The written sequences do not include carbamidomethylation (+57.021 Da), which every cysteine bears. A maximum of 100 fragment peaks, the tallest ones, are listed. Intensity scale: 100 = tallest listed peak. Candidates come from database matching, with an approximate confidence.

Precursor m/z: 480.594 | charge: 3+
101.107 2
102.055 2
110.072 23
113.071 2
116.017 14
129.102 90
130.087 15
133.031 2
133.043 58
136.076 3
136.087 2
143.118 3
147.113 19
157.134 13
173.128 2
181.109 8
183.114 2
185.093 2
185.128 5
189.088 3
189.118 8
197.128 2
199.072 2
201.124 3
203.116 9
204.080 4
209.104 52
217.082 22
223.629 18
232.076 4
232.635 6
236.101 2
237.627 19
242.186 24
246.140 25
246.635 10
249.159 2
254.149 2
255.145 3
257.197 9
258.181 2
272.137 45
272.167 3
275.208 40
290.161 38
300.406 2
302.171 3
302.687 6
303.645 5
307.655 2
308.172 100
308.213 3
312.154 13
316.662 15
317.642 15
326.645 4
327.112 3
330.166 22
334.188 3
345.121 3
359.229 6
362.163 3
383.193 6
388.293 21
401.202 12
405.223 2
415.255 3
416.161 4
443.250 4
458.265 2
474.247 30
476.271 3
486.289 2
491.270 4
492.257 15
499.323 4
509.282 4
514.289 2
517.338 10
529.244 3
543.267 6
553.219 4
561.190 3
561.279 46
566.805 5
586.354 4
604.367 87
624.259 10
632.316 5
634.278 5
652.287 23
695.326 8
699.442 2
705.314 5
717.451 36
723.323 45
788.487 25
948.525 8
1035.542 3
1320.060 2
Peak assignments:
- 147.113: y1 +K
- 275.208: y2 +K
- 388.293: y3 +I
- 517.338: y4 +E
- 604.367: y5 +S
- 302.687: y5(2+)
- 717.451: y6 +I
- 359.229: y6(2+)
- 788.487: y7 +A
- 948.525: y8 +C
- 1035.542: y9 +S
- 566.805: y10(2+) +P
- 209.104: b2 +HA
- 308.172: b3 +V
- 405.223: b4 +P
- 203.116: b4(2+)
- 492.257: b5 +S
- 246.635: b5(2+)
- 652.287: b6 +C
- 326.645: b6(2+)
- 723.323: b7 +A
- 362.163: b7(2+)
- 129.102: y1-H2O
- 130.087: y1-NH3
- 257.197: y2-H2O
- 258.181: y2-NH3
- 499.323: y4-H2O
- 586.354: y5-H2O
- 699.442: y6-H2O
- 290.161: b3-H2O
- 474.247: b5-H2O
- 237.627: b5-H2O(2+)
- 634.278: b6-H2O
- 317.642: b6-H2O(2+)
- 705.314: b7-H2O
- 181.109: a2
- 695.326: a7
- 157.134: int(AI-CO)
- 173.128: int(IS-CO)
- 183.114: int(IS-H2O)
- 185.093: int(PS)
- 185.128: int(AI)
- 189.088: int(SE-CO)
- 197.128: int(VP)
- 199.072: int(SE-H2O)
- 201.124: int(IS)
- 204.080: int(CA-CO)
- 217.082: int(SE)
- 232.076: int(CA)
- 242.186: int(IK)
- 312.154: int(ISE-H2O)
- 327.112: int(PSC-H2O)
- 330.166: int(ISE)
- 345.121: int(PSC)
- 401.202: int(AISE)
- 416.161: int(PSCA)
- 443.250: int(ISEI)
- 529.244: int(PSCAI)
- 101.107: Imm-K
- 102.055: Imm-E
- 110.072: Imm-H
- 133.043: Imm-C(cam)
Call: HAVPSCAISEIKK (0.99)
Theoretical neutral mass: 1438.7602 Da | Intensity explained: 79% | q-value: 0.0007 | Precursor neutral mass: 1438.760 Da

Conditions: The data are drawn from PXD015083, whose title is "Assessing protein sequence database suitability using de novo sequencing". The sample: organism: Leucoraja erinacea (little skate); material: ampullae of Lorenzini hydrogel; extract: tryptic digest, MCX solid phase extraction. Enzymatic digestion was performed using trypsin. Tandem mass spectra were obtained by HCD.